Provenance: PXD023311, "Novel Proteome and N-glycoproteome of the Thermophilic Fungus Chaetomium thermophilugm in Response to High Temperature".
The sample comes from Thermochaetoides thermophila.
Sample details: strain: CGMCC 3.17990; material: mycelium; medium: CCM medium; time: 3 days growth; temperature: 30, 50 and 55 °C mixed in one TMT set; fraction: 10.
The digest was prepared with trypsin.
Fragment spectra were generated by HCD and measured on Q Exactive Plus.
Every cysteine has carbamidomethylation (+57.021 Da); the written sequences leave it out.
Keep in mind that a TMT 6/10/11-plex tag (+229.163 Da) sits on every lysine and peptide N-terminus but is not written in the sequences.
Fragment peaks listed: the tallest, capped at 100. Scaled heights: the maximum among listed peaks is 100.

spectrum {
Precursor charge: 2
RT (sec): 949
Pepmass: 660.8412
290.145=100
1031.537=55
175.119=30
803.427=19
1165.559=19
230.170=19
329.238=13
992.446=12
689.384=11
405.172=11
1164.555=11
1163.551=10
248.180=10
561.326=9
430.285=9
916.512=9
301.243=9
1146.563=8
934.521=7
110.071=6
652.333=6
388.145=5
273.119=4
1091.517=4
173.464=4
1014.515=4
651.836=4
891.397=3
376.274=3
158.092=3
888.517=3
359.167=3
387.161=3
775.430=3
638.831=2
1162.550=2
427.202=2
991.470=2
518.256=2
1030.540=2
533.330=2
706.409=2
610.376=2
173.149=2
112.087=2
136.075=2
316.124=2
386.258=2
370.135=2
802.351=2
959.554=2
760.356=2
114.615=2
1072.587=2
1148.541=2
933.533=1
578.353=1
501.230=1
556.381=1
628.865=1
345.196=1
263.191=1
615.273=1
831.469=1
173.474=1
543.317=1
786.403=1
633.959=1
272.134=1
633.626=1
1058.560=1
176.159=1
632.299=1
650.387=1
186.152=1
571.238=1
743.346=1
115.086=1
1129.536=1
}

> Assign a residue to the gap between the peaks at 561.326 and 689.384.
The two peaks differ by 128.058; this matches glutamine (Q), residue mass 128.059.

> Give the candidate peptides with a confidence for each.
VTMQNLN[Deamidated]DR
Confidence: secure

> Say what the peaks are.
175.12 (y1), 290.15 (y2), 405.17 (y3), 518.26 (y4), 632.30 (y5), 760.36 (y6), 891.40 (y7), 992.45 (y8), 329.24 (b1), 430.29 (b2), 561.33 (b3), 689.38 (b4), 803.43 (b5), 916.51 (b6), 1031.54 (b7), 1146.56 (b8), 158.09 (y1-17), 272.13 (y2-18), 273.12 (y2-17), 387.16 (y3-18), 388.15 (y3-17), 501.23 (y4-17), 615.27 (y5-17), 543.32 (b3-18), 786.40 (b5-17), 1014.52 (b7-17), 1129.54 (b8-17), 301.24 (a1), 533.33 (a3), 775.43 (a5), 888.52 (a6), 651.84 (prec-18^2), 652.33 (prec-17^2), 112.09 (Imm-R-17), 230.17 (tag ion)

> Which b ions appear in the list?
b1, b2, b3, b4, b5, b6, b7 and b8.

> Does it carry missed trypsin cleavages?
There are none.

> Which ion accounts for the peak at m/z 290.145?
The signal at m/z 290.145 is annotated y2: the last 2 residues (DR), charge 1+.

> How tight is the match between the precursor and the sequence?
A theoretical m/z of 660.8426 puts the error at -2.1 ppm.